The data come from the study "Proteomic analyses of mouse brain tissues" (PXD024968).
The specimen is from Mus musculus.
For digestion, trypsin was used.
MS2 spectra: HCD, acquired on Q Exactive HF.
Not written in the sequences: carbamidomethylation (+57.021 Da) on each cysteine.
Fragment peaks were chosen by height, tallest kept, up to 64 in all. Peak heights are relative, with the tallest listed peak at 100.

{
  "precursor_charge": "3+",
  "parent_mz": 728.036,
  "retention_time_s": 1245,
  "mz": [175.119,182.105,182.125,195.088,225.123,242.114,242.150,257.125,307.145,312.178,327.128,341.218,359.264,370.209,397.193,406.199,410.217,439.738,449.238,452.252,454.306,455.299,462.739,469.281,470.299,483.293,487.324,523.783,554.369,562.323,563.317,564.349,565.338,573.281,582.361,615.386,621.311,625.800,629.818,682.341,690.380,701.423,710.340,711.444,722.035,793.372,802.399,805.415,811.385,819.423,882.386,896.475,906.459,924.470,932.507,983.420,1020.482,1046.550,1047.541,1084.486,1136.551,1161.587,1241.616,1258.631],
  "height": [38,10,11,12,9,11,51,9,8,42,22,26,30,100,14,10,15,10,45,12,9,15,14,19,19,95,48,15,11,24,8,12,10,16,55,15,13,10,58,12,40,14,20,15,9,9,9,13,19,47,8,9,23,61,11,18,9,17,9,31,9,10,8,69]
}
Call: SKGHYHTIPDNLEQLHHR (0.99)
Elemental formula: C95H144N32O28
Theoretical neutral mass: 2181.0828 Da
Matched intensity: 55%
Bonds covered: 14 of 17
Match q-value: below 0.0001
Observed mass: 2181.086 Da
Assigned peaks: 175.119 [y1], 195.088 [internal-GH], 225.123 [y3++], 242.150 [internal-QL], 312.178 [y2], 327.128 [internal-PDN], 397.193 [b7-H2O++], 406.199 [b7++], 410.217 [b4], 449.238 [y3], 462.739 [b8++], 523.783 [y8++], 562.323 [y4], 573.281 [b5], 621.311 [y10-NH3++], 625.800 [b11++], 629.818 [y10++], 682.341 [b12++], 690.380 [y5], 710.340 [b6], 722.035 [p-H2O+++], 793.372 [b7-H2O], 802.399 [y6-NH3], 805.415 [y13++], 811.385 [b7], 819.423 [y6], 896.475 [a8], 906.459 [b8-H2O], 924.470 [b8], 932.507 [y7], 1046.550 [y8], 1136.551 [b10], 1161.587 [y9], 1258.631 [y10]